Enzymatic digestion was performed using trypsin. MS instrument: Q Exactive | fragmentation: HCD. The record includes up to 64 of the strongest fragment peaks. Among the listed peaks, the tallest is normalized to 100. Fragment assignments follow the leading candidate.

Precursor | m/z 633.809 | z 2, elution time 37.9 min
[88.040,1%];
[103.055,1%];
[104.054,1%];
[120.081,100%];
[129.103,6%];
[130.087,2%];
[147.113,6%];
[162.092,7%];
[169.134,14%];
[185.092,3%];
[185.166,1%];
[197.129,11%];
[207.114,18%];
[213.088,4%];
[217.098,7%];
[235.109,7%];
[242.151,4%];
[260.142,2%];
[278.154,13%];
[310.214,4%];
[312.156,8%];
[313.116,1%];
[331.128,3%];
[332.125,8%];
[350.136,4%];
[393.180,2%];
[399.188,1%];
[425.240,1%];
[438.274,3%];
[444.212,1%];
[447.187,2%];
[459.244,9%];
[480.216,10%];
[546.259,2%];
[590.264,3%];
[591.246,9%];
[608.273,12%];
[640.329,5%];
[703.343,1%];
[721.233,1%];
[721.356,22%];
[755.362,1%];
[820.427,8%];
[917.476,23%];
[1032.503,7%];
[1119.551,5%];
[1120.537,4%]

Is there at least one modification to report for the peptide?
No, nothing to report.

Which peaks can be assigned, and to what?
ion	m/z
immonium F	120.081
y8+	917.476
y6+	721.356
a2+	207.114
internal PV-CO	169.134
y2+	278.154
y5+	608.273
internal PV	197.129
y4+	480.216
y5-NH3+	591.246
y8++	459.244
b3-H2O+	332.125
y7+	820.427
internal DPV	312.156
b2-H2O+	217.098
y9+	1032.503
b2+	235.109
y1+	147.113
y1-H2O+	129.103
internal PVIQSD	640.329
b3+	350.136
internal DP	213.088
internal PVI	310.214
internal IQ	242.151
internal DP-CO	185.092
internal QSD	331.128
y5-H2O+	590.264
internal PVIQ	438.274
y2-H2O+	260.142
y3+	393.180
b4+	447.187
b5+	546.259
y1-NH3+	130.087
internal SDPV	399.188
internal QSD-H2O	313.116
internal IQSD	444.212
internal DPVI	425.240
y6-H2O+	703.343
immonium D	88.040
immonium M	104.054

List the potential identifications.
FSDPVIQSDMK
Confidence: very strong, 99%

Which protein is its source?
Heat shock cognate 70 kDa protein 2 (hspE-1, Q557E0), residues 76 to 86.

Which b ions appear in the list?
b2, b3, b4 and b5.